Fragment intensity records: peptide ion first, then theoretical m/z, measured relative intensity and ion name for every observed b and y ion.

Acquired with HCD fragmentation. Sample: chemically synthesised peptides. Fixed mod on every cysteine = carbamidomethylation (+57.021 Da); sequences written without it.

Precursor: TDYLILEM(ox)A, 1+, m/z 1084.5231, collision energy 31
217.082,9 b2
237.090,34 y2
366.133,13 y3
380.145,100 b3
479.217,10 y4
493.229,71 b4
592.301,5 y5
606.313,34 b5
719.397,4 b6

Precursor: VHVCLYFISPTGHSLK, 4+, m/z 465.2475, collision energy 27
147.113,9 y1
237.135,17 b2
247.141,2 y7³⁺
248.620,1 b4²⁺
260.197,2 y2
276.152,1 y8³⁺
305.163,3 b5²⁺
321.682,4 y6²⁺
336.203,16 b3
347.229,6 y3
362.870,4 y10³⁺
370.208,99 y7²⁺
386.694,2 b6²⁺
413.725,96 y8²⁺
417.224,1 y11³⁺
460.228,2 b7²⁺
470.267,22 y9²⁺
484.288,1 y4
496.234,53 b4
541.309,14 y5
543.801,22 y10²⁺
609.318,100 b5
625.332,6 y11²⁺
642.357,24 y6
739.410,66 y7
756.377,1 b13²⁺
772.381,47 b6
826.442,87 y8
919.449,16 b7
939.526,9 y9

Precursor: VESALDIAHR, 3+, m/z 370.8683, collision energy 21
175.119,8 y1
192.111,2 y3²⁺
229.118,35 b2
248.653,6 y4²⁺
306.167,6 y5²⁺
312.178,13 y2
316.150,2 b3
362.709,30 y6²⁺
383.215,34 y3
387.187,12 b4
398.227,14 y7²⁺
441.743,100 y8²⁺
496.299,22 y4
500.271,3 b5
506.265,35 y9²⁺
611.326,41 y5
615.298,4 b6
724.410,21 y6
795.447,5 y7

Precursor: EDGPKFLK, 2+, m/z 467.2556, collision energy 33
147.113,100 y1
245.077,9 b2
260.197,26 y2
302.098,2 b3
316.710,13 y5²⁺
345.221,70 y6²⁺
402.734,23 y7²⁺
407.265,23 y3
527.246,10 b5
535.360,13 y4
632.413,15 y5
674.314,17 b6
689.434,40 y6
787.398,18 b7
804.461,15 y7

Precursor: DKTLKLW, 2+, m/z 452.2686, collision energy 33
205.097,100 y1
244.129,46 b2
318.181,39 y2
345.177,21 b3
350.224,7 b6²⁺
394.755,32 y6²⁺
446.276,42 y3
458.261,17 b4
559.360,23 y4
586.356,9 b5
660.408,41 y5
699.440,17 b6